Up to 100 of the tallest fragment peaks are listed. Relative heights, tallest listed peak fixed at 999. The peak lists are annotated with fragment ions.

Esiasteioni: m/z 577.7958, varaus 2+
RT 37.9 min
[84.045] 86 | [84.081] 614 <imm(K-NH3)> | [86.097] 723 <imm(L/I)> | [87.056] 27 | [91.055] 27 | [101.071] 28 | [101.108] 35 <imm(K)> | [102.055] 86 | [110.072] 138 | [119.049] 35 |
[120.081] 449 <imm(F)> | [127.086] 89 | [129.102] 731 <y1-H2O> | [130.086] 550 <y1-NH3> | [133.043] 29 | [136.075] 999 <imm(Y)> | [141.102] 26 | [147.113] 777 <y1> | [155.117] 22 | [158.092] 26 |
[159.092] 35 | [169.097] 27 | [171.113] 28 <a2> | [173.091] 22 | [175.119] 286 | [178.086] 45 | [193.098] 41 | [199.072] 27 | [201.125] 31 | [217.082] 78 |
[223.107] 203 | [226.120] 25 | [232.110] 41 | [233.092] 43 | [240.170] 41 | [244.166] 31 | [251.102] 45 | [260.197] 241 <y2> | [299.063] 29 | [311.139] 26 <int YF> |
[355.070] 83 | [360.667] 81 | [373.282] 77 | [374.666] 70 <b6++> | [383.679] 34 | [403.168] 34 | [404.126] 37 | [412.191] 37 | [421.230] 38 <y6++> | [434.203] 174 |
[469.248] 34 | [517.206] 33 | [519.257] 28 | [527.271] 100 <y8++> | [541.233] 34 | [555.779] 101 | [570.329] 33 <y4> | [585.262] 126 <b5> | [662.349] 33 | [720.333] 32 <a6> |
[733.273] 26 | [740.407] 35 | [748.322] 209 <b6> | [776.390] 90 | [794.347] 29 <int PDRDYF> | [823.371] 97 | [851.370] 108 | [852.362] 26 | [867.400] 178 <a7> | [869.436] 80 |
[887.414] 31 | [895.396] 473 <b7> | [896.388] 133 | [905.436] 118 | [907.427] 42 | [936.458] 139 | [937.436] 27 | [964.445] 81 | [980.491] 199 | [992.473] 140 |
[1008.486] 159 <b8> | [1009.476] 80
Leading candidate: TPDRDYFLK, probability 95%
Calculated monoisotopic mass: 1153.5768 Da | Precursor mass error: +0.2 ppm | Cleavages seen: 6 of 8 | Source protein: Uncharacterized protein (DPMN_026635, A0A9D4LRI0) | Residues the ladder does not order: P2-D3, R4-D5
Probably mixed in: YSENC(cam)ELLK (2+), giving 251.10 = b2, 373.28 = y3, 662.35 = y5, 905.44 = y7, 992.47 = y8

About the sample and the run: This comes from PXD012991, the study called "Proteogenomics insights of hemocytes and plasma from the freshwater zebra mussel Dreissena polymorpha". Taxonomy: Dreissena polymorpha. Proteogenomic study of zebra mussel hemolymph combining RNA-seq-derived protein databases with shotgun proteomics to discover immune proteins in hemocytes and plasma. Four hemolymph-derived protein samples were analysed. The protease here was trypsin. The data come from Q Exactive.